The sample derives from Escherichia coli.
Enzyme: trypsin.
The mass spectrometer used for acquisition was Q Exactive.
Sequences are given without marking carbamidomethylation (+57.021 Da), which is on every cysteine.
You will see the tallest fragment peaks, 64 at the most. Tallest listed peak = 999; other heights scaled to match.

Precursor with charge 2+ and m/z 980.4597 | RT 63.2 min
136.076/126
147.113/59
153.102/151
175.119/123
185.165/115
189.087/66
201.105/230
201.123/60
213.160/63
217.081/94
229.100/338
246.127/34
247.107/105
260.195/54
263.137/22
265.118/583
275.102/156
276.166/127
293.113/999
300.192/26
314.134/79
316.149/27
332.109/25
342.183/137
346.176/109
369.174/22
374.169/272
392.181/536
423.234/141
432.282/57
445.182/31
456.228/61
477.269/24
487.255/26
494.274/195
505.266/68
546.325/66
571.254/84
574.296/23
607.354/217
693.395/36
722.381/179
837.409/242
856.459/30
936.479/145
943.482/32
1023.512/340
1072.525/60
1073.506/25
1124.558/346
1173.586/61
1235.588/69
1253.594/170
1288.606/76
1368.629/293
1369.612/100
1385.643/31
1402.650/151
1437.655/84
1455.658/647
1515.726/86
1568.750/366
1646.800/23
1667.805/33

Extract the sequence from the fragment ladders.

At charge 2+, a precursor m/z of 980.4597 gives a neutral mass of 1958.905 Da.

Reading from the C-terminal end, the y series starts at water plus a proton (19.018):
y1 175.119: +156.101 = R
y2 276.166: +101.047 = T
y3 423.234: +147.068 = F
y4 494.274: +71.040 = A
y5 607.354: +113.080 = L/I
y6 722.381: +115.027 = D
y7 837.409: +115.028 = D
y8 936.479: +99.070 = V
y9 1023.512: +87.033 = S
y10 1124.558: +101.046 = T
y11 1253.594: +129.036 = E
y12 1368.629: +115.035 = D
y13 1455.658: +87.029 = S
y14 1568.750: +113.092 = L/I
y15 1667.805: +99.055 = V
The last y ion falls 292.11 short of MH+, which corresponds to tentatively E + Y, order unknown

b series from the N-terminal end, starting value H+ (1.007):
b2 293.113: +292.106 = tentatively E + Y, order unknown
b3 392.181: +99.068 = V
b4 505.266: +113.085 = L/I

Reading, N- to C-terminus: <292.106>VLSDETSVDDLAFTR (unresolved stretches are given as masses). L stands for leucine or isoleucine, which have the same mass.

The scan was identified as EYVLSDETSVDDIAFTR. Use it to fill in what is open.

292.106 Da is EY, whose residues add up to 292.106.
Its calculated mass is 1958.911 Da, and the precursor gives 1958.905.

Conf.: 99%
What each peak is:
- y1 +R, 175.119
- y2 +T, 276.166
- y3 +F, 423.234
- y4 +A, 494.274
- y5 +I, 607.354
- y6 +D, 722.381
- y7 +D, 837.409
- y8 +V, 936.479
- y9 +S, 1023.512
- y10 +T, 1124.558
- y11 +E, 1253.594
- y12 +D, 1368.629
- y13 +S, 1455.658
- y14 +L, 1568.750
- y15 +V, 1667.805
- b2 +EY, 293.113
- b3 +V, 392.181
- b4 +L, 505.266
- y11-H2O, 1235.588
- y13-H2O, 1437.655
- b2-H2O, 275.102
- b3-H2O, 374.169
- b4-H2O, 487.255
- a2, 265.118
- a4, 477.269
- internal-VL-CO, 185.165
- internal-TS, 189.087
- internal-LS, 201.123
- internal-VL, 213.160
- internal-YV, 263.137
- internal-VLS, 300.192
- internal-LSD, 316.149
- internal-SDE, 332.109
- immonium Y, 136.076
Likely interfering peptide: SEPMLNDTESYFNTAIK [z=2] - y1 147.113, b2 217.081, y2 260.195, b3 314.134, y4 432.282, y5 546.325, y6 693.395, y7 856.459, y8 943.482, y9 1072.525, y11 1288.606, y12 1402.650, y13 1515.726